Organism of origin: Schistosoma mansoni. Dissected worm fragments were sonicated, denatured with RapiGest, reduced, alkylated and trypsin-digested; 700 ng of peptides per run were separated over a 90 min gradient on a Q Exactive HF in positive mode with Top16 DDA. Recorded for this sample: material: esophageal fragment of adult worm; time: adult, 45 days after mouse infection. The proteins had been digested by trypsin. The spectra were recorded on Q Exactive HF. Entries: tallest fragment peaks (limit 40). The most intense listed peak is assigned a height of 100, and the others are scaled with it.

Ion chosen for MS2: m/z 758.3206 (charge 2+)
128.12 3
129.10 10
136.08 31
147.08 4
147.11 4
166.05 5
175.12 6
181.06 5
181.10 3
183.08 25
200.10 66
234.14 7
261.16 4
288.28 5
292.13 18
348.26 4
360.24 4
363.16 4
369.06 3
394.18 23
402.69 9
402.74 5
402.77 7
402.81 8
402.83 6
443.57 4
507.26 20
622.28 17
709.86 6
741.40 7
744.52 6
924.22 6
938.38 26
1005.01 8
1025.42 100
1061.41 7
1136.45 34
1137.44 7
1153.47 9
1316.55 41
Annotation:
129.10 → y1-H2O
136.08 → imm Y
147.11 → y1
183.08 → b2-NH3
200.10 → b2
234.14 → y2
292.13 → int(QY)
363.16 → b3
394.18 → y3
507.26 → y4
622.28 → y5
938.38 → y8
1025.42 → y9
1136.45 → y10-NH3
1153.47 → y10
1316.55 → y11
Putative IDs:
  AQYQSSNDDLC(+57.02)SK, probability 0.99
Backbone bonds with an ion: 9 of 12; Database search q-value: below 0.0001; Source protein: Dolichyl-diphosphooligosaccharide--protein glycosyltransferase subunit 1 (A0A3Q0KK07); Position in protein: 551-563; Neutral mass: 1514.627 Da